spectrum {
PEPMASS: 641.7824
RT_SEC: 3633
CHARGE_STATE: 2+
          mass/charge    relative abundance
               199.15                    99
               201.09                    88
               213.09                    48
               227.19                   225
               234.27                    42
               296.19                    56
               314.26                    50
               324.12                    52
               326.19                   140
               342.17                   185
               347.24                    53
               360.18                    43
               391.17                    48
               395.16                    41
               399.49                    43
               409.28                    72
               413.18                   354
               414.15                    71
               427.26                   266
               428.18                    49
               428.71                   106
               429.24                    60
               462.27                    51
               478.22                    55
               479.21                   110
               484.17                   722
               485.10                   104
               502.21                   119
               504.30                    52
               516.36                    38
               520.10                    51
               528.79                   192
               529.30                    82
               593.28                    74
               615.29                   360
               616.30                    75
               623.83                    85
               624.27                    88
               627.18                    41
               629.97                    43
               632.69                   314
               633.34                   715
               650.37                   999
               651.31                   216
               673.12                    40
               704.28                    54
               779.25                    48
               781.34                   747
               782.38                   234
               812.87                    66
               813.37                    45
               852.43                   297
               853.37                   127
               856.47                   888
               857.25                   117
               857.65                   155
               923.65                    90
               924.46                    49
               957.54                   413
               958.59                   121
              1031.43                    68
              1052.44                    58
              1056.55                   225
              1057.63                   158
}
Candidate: ETEAAMGDMLSK, 0.99
Elemental formula: C51H87N13O21S2
Calculated monoisotopic mass: 1281.5581 Da
Explained intensity: 51%
Bond coverage: 9 of 11
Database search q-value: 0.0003
Protein match: Kinesin motor domain-containing protein (AB1Y20_009661, A0AB34K2N5)
Protein's organism: Prymnesium parvum
Neutral mass: 1281.550 Da
Order taken from the database: E1-T2, S11-K12
Fragment annotation:
b2-H2O 213.09
y2 234.27
b3-H2O 342.17
y3 347.24
b3 360.18
y7^2+ 391.17
b4-H2O 413.18
y9^2+ 462.27
y4 478.22
b5-H2O 484.17
b5-H2O iso1 485.10
b5 502.21
y5 593.28
b6-H2O 615.29
parent-H2O^2+ 632.69
y6 650.37
y6 iso1 651.31
y7 781.34
y7 iso1 782.38
y8 852.43
y8 iso1 853.37
y9 923.65
y9 iso1 924.46
b10-H2O 1031.43
y10 1052.44

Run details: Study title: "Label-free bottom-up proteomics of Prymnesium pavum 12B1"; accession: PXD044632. The biological material was derived from Prymnesium parvum. Sample conditions: strain: 12B1; material: lyophilized cell pellet; extract: tryptic peptides (urea/SDS lysate). Digestion was done with trypsin. Acquisition: CID on Orbitrap Fusion. Fragment m/z values are accurate only to about 0.5.